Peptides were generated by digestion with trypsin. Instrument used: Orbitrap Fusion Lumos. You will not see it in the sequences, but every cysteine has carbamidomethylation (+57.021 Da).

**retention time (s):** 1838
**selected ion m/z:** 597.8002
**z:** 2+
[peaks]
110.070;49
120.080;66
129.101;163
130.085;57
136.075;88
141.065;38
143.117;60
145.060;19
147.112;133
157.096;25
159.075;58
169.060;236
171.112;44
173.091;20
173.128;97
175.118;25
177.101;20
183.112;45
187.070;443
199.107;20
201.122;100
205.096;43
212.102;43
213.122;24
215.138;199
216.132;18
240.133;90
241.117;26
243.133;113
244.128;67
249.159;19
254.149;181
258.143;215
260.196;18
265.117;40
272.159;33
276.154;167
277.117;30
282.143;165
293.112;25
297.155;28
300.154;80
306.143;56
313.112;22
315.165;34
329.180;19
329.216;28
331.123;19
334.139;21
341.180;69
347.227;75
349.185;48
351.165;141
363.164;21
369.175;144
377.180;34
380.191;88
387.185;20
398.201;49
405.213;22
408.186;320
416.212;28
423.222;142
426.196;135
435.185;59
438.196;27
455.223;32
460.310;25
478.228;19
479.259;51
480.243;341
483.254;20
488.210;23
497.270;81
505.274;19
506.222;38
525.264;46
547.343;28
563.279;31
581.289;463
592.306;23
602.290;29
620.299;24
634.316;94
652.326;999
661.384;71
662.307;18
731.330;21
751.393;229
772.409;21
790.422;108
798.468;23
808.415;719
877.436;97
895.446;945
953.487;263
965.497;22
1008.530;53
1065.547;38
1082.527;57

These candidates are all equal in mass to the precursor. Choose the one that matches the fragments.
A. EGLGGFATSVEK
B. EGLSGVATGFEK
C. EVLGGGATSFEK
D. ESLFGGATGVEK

B: EGLSGVATGFEK. b and y ions matched in the spectrum: 7 for A, 14 for B, 4 for C and 4 for D.

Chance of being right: 99%
Interpreted peaks: y(1) at 147.112; y(2) at 276.154; y(3) at 423.222; y(4) at 480.243; y(5) at 581.289; y(6) at 652.326; y(7) at 751.393; y(8) at 808.415; y(9) at 895.446; y(10) at 1008.530; y(11) at 1065.547; b(2) at 187.070; b(3) at 300.154; b(4) at 387.185; y(1)-H2O at 129.101; y(1)-NH3 at 130.085; y(2)-H2O at 258.143; y(3)-H2O at 405.213; y(5)-H2O at 563.279; y(6)-H2O at 634.316; y(9)-H2O at 877.436; b(2)-H2O at 169.060; b(3)-H2O at 282.143; b(4)-H2O at 369.175; b(5)-H2O at 426.196; b(6)-H2O at 525.264; a(2) at 159.075; a(3) at 272.159; int. GL-CO at 143.117; int. SG at 145.060; int. GV at 157.096; int. GL at 171.112; int. AT at 173.091; int. LS-CO at 173.128; int. GF-CO at 177.101; int. LS-H2O at 183.112; int. LS at 201.122; int. GF at 205.096; int. SGV at 244.128; int. FE at 277.117; int. TGF at 306.143; int. GLSG at 315.165; int. GVAT at 329.180; int. GFE at 334.139; int. ATGF at 377.180; int. TGFE at 435.185; imm F at 120.080
Apparently also in the isolation window: LEYENSLSLK (2+), giving b(2) at 243.133; y(2) at 260.196; y(3) at 347.227; y(4) at 460.310; y(5) at 547.343; y(6) at 661.384; y(7) at 790.422; y(8) at 953.487; y(9) at 1082.527